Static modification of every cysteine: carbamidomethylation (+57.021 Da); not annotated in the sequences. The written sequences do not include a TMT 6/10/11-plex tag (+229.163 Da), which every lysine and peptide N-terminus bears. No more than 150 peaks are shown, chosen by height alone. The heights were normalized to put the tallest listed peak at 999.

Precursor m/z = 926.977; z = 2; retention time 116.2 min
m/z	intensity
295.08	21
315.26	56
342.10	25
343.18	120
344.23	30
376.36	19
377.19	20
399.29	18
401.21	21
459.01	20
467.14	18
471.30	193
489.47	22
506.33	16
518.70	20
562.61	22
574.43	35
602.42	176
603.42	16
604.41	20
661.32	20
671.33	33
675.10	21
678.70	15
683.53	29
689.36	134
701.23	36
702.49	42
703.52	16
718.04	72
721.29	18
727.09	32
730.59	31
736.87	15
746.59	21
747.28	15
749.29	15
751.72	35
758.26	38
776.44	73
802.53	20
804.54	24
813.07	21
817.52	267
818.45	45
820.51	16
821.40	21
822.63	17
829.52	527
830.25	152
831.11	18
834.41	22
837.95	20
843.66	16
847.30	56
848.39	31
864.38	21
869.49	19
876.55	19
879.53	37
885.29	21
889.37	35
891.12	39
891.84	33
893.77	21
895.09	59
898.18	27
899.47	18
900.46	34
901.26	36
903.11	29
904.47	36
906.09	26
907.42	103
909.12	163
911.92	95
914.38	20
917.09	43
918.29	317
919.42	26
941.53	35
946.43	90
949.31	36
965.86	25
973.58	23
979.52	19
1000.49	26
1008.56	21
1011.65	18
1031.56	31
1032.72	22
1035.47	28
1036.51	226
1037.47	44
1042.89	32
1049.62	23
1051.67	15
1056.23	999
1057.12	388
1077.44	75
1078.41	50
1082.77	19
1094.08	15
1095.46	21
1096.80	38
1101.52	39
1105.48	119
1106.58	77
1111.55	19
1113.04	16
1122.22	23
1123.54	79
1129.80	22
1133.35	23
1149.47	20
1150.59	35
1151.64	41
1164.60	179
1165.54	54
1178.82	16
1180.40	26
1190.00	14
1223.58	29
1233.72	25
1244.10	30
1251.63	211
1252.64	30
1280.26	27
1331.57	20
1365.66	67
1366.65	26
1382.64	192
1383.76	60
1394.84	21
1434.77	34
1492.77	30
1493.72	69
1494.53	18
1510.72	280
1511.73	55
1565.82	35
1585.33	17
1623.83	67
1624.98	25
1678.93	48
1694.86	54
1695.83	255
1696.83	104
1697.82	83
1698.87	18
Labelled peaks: 401.21 [y3+ +LLR]; 817.52 [y7+]; 946.43 [y8+ +E]; 1164.60 [y10+ +SM]; 1382.64 [y12+ +MS]; 1510.72 [y13+ +Q]; 343.18 [b1+ +I]; 471.30 [b2+ +Q]; 689.36 [b4+ +MS]; 776.44 [b5+ +S]; 907.42 [b6+ +M]; 1036.51 [b7+ +E]; 1123.54 [b8+ +S]; 1565.82 [b12+]; 1678.93 [b13+ +L]; 1492.77 [y13-H2O+]; 1493.72 [y13-NH3+]; 671.33 [b4-H2O+]; 889.37 [b6-H2O+]; 1105.48 [b8-H2O+]; 1434.77 [b11-H2O+]; 315.26 [a1+]; 574.43 [a3+]; 661.32 [a4+]; 879.53 [a6+]; 1008.56 [a7+]; 1223.58 [a9+]; 602.42 [y5+ or b3+]; 1251.63 [y11+ or b9+]; 918.29 [parent-H2O++]; 818.45 [y7+ isotope]; 1037.47 [b7+ isotope]; 1165.54 [y10+ isotope]; 1383.76 [y12+ isotope]; 1494.53 [y13-NH3+ isotope]; 1511.73 [y13+ isotope]
Match: IQMSSMESQNSLLR (secure)
Formula: C73[13C]4H134N21[15N]O26S2 | Intensity explained: 38% | Backbone bonds with an ion: 10 of 13 | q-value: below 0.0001 | Protein's organism: Homo sapiens | Precursor neutral mass: 1851.939 Da | Residues whose order the peaks leave open: M3-S4, Q9-S11

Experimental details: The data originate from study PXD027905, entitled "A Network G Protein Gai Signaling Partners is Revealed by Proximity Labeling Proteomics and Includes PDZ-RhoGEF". Organism: Homo sapiens. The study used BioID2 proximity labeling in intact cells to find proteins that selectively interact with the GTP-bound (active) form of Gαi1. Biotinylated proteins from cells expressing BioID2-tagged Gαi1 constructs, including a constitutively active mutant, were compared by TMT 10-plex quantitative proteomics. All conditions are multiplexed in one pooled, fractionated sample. For digestion, trypsin was used. Acquisition: CID on Orbitrap Fusion. Fragment masses are of low resolution, good to about 0.5 m/z.